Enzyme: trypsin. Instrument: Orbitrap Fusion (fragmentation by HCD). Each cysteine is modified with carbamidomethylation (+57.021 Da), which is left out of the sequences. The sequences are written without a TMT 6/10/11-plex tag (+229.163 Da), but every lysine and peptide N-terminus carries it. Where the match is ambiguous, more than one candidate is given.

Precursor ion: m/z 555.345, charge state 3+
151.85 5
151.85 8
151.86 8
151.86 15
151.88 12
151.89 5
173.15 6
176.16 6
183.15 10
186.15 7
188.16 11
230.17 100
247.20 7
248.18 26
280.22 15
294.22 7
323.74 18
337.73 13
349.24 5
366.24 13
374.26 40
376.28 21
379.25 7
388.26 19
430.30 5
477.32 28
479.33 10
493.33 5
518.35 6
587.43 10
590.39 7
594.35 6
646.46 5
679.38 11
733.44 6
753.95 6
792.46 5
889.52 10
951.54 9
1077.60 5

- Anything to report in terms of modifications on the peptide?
  No modifications to list.

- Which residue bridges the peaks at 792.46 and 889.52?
  The observed gap, 97.06, agrees with the residue mass of proline (P), 97.05.

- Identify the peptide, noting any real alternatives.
  KSTPLSDTK - near certain, 99%

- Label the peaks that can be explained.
  intact tag (230.17) | b1++ (294.22) | b2++ (337.73) | y1 (376.28) | b3-H2O++ (379.25) | b3++ (388.26) | y2 (477.32) | b5++ (493.33) | b1 (587.43) | b7++ (594.35) | a2 (646.46) | y4 (679.38) | y5 (792.46) | y6 (889.52) | y8 (1077.60)

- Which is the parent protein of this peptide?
  Microtubule-associated protein 1B (Map1b, P15205), residues 739 to 747.